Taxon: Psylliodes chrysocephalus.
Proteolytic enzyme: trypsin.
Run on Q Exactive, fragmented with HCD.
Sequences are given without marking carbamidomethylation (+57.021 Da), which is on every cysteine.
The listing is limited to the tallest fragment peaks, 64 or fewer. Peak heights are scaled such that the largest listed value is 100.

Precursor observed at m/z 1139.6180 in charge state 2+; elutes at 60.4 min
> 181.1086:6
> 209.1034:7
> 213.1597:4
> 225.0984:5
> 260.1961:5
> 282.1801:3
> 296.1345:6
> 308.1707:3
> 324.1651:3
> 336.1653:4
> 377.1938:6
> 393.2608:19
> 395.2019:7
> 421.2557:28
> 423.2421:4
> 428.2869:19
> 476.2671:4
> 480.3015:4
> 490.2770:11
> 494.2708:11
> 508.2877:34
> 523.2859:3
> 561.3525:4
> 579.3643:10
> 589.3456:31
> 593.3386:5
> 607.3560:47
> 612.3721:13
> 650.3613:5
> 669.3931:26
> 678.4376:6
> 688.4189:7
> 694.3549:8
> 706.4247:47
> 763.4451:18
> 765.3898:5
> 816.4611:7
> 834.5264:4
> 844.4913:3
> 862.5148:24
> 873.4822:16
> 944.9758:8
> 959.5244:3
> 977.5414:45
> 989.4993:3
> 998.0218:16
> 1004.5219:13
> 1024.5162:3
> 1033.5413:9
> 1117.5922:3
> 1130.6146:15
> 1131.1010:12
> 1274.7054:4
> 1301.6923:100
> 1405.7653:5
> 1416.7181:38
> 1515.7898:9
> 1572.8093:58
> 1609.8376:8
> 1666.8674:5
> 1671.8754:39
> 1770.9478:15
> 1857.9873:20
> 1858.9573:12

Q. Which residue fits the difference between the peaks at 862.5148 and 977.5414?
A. The gap comes to 115.0266. The residue that fits is aspartate (D), residue mass 115.0269.

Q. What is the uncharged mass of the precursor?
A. Evaluating 2 × (m/z − 1.00728) gives 2277.221 Da.

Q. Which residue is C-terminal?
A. It is lysine (K).

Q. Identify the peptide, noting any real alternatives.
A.
1. IVAHSVVGVDPSIMGFGPSPAIK	0.99

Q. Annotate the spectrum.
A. y(2) = 260.1961 | y(4) = 428.2869 | y(6) = 612.3721 | y(7) = 669.3931 | y(8) = 816.4611 | y(9) = 873.4822 | y(10) = 1004.5219 | y(13) = 1301.6923 | y(14) = 1416.7181 | y(15) = 1515.7898 | y(16) = 1572.8093 | y(17) = 1671.8754 | y(18) = 1770.9478 | y(19) = 1857.9873 | y(20)^2 = 998.0218 | y(21)^2 = 1033.5413 | b(2) = 213.1597 | b(4) = 421.2557 | b(5) = 508.2877 | b(6) = 607.3560 | b(7) = 706.4247 | b(8) = 763.4451 | b(9) = 862.5148 | b(10) = 977.5414 | b(13) = 1274.7054 | b(16) = 1609.8376 | b(17) = 1666.8674 | y(20)-NH3^2 = 989.4993 | b(5)-H2O = 490.2770 | b(6)-H2O = 589.3456 | b(7)-H2O = 688.4189 | b(10)-H2O = 959.5244 | a(4) = 393.2608 | a(6) = 579.3643 | parent-H2O^2 = 1130.6146 | parent-NH3^2 = 1131.1010 | internal AH-CO = 181.1086 | internal AH = 209.1034 | internal HS = 225.0984 | internal PAI = 282.1801 | internal AHS = 296.1345 | internal VAH = 308.1707 | internal HSV = 324.1651 | internal VAHS = 395.2019

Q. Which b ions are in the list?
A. b2, b4, b5, b6, b7, b8, b9, b10, b13, b16 and b17.

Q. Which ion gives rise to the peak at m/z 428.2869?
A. For m/z 428.2869, the assignment is y(4): the last 4 residues (PAIK), charge 1+.

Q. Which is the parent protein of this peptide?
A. Mitochondrial 3-ketoacyl-coa thiolase (PSYICH_LOCUS5255, A0A9P0CQI2), residues 282 to 304.

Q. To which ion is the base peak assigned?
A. m/z 1301.6923 is y(13): the last 13 residues (PSIMGFGPSPAIK), charge 1+.